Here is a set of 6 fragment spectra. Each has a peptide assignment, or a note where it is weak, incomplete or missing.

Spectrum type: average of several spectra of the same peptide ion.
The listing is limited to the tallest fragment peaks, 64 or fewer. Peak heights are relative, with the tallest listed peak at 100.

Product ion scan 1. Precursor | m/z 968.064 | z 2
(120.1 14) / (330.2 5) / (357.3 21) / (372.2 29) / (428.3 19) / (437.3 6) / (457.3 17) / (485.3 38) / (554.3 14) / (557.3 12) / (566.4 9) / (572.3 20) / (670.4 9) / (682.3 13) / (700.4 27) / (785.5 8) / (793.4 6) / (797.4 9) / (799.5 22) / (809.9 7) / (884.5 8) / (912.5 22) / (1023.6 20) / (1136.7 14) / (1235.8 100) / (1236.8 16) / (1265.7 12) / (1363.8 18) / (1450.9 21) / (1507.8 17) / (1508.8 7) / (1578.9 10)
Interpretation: E(-18.01)IFLSQPILLELEAPLK
ID confidence: high
Competing matches: none in contention
Fragment annotation: y3 +PLK 357.3 | y4 +A 428.3 | y5 +E 557.3 | y6 +L 670.4 | y7 +E 799.5 | y8 +L 912.5 | y11 +PIL 1235.8 | y12 +Q 1363.8 | y13 +S 1450.9 | b3 +E(-18.01)IF 372.2 | b4 +L 485.3 | b5 +S 572.3 | b6 +Q 700.4 | b7 +P 797.4 | b9 +IL 1023.6 | b10 +L 1136.7 | b11 +E 1265.7 | b13 +LE 1507.8 | b14 +A 1578.9 | b5-H2O 554.3 | b6-H2O 682.3 | a4 457.3 | imm F 120.1 | y11 isotope 1236.8 | b13 isotope 1508.8

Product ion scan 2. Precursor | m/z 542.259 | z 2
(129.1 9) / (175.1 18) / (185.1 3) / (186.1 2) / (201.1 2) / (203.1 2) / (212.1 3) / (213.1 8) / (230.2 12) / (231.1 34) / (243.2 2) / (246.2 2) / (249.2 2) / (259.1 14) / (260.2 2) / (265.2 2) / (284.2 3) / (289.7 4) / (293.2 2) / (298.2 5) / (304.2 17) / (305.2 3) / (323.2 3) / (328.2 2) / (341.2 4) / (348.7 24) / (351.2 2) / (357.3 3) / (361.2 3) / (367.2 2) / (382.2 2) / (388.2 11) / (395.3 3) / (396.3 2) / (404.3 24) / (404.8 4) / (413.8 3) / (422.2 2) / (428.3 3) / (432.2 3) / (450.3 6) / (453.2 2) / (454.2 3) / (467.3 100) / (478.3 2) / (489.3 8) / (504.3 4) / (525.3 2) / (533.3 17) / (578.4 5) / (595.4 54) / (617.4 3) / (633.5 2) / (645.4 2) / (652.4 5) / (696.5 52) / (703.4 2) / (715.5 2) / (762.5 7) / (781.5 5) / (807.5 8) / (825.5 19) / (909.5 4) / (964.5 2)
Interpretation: Q(-17.03)FETKYER
ID confidence: high
Competing matches: none in contention
Organism: Rattus norvegicus
Fragment annotation: y1 +R 175.1 | y2 +E 304.2 | y3 +Y 467.3 | y4 +K 595.4 | y4^2 298.2 | y5 +T 696.5 | y5^2 348.7 | y6 +E 825.5 | b2 +Q(-17.03)F 259.1 | b3 +E 388.2 | b4 +T 489.3 | b5 +K 617.4 | b7 +YE 909.5 | y3-NH3 450.3 | y4-NH3 578.4 | y6-H2O 807.5 | y6-H2O^2 404.3 | b6-H2O 762.5 | a2 231.1 | p-H2O^2 533.3

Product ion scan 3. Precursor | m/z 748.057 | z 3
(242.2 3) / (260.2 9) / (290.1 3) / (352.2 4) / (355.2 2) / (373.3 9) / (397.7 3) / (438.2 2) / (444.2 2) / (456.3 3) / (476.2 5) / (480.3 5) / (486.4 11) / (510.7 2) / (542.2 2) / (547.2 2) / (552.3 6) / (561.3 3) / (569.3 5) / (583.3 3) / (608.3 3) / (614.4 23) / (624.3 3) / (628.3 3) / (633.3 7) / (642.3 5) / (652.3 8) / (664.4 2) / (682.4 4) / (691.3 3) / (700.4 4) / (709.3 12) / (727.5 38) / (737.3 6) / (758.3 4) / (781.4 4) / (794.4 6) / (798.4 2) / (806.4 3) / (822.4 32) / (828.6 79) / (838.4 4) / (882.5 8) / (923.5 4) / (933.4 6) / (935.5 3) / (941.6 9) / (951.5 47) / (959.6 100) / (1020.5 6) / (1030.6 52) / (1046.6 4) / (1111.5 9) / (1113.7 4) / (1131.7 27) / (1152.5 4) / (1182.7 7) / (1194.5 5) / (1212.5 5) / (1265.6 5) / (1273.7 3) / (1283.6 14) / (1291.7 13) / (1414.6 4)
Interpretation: TLHQGDGLEC(+57.02)TAMTIQILLK
ID confidence: high
Competing matches: none in contention
Fragment annotation: y2 +LK 260.2 | y3 +L 373.3 | y4 +I 486.4 | y5 +Q 614.4 | y6 +I 727.5 | y7 +T 828.6 | y8 +M 959.6 | y9 +A 1030.6 | y10 +T 1131.7 | y11 +C(+57.02) 1291.7 | b3 +TLH 352.2 | b4 +Q 480.3 | b6 +GD 652.3 | b7 +G 709.3 | b8 +L 822.4 | b9 +E 951.5 | b9^2 476.2 | b10 +C(+57.02) 1111.5 | b11 +T 1212.5 | b12 +A 1283.6 | b12^2 642.3 | b13 +M 1414.6 | b17^2 935.5 | y2-H2O 242.2 | y8-H2O 941.6 | y10-H2O 1113.7 | y11-H2O 1273.7 | b7-H2O 691.3 | b9-H2O 933.4 | b10-H2O^2 547.2 | b11-H2O 1194.5 | b12-H2O 1265.6 | b12-H2O^2 633.3 | a8 794.4 | a9 923.5

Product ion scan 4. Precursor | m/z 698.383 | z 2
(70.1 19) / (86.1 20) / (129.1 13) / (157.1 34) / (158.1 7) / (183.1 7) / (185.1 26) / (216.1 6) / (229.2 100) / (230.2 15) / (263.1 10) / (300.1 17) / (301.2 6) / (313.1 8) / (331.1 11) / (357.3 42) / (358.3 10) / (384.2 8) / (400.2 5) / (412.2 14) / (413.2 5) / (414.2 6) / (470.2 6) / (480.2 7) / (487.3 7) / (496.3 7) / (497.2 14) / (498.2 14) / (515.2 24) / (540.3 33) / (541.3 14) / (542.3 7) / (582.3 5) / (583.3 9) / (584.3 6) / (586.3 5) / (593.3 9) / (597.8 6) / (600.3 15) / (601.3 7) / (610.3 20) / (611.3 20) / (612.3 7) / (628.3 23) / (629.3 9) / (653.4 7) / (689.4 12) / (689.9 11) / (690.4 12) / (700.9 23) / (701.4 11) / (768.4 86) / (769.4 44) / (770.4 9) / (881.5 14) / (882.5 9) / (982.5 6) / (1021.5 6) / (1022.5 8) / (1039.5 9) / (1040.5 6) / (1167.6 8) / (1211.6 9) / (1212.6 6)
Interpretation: DLSKPVGALNPER
ID confidence: medium
Competing matches: DLKSPVGALNPER [very low]
Fragment annotation (top candidate): y4 515.2 | y5 +L 628.3 | y11 1167.6 | b2 +DL 229.2 | b5 +SKP 541.3 | b8 +VGA 768.4 | b9 +L 881.5 | y1-H2O 157.1 | y3-NH3 384.2 | y4-H2O 497.2 | y5-H2O 610.3 | y5-NH3 or b12^2 611.3 | p-H2O^2 689.4 | imm P 70.1 | imm L/I 86.1 | b5 isotope 542.3 | y5 isotope 629.3 | b8 isotope 769.4 | b9 isotope 882.5

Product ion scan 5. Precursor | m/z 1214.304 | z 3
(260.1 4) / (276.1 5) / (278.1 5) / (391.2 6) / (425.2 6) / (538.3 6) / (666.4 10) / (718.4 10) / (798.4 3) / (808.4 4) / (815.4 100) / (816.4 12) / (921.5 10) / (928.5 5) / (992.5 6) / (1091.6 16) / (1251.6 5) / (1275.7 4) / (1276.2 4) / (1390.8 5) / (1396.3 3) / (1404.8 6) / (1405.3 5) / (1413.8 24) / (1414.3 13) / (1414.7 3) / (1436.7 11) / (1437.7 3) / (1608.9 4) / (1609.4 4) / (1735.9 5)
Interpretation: GVDHLTNAIAVC(+57.02)GQPQQLLQVLQQTLPPPVFQM
ID confidence: fairly high
Competing matches: none in contention
Organism: Rattus norvegicus
Fragment annotation: y2 +QM 278.1 | y3 +F 425.2 | y6 +PPV 718.4 | y7 +P 815.4 | y8 +L 928.5 | b8 808.4 | b9 +I 921.5 | b10 +A 992.5 | b11 +V 1091.6 | b12 +C(+57.02) 1251.6 | b14 +GQ 1436.7 | b26^2 1413.8 | y2-H2O 260.1 | y7-NH3 798.4 | b4-H2O 391.2 | b26-H2O^2 1404.8 | y7 isotope 816.4 | b14 isotope 1437.7

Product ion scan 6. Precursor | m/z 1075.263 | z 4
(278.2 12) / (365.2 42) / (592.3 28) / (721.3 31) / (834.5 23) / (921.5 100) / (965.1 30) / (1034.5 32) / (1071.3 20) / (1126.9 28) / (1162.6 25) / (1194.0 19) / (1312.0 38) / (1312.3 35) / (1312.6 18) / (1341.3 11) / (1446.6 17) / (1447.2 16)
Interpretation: ELC(+57.02)EENLNPNAHPRPTSQDLAGFWDMLQLSIENISMK
ID confidence: fairly high
Competing matches: none in contention
Organism: Rattus norvegicus
Fragment annotation: y2 +MK 278.2 | y3 +S 365.2 | y5 +NI 592.3 | y6 +E 721.3 | y7 +I 834.5 | y8 +S 921.5 | y9 +L 1034.5 | y10 +Q 1162.6 | y23^2 1312.6 | b21^2 1194.0 | b25^2 1446.6 | b25^3 965.1 | b29^3 1126.9 | b34^3 1312.0 | b35^3 +S 1341.3

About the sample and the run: Taxon: Rattus norvegicus. MS2 fragmentation method: CID. Fragment m/z values are accurate only to about 0.5.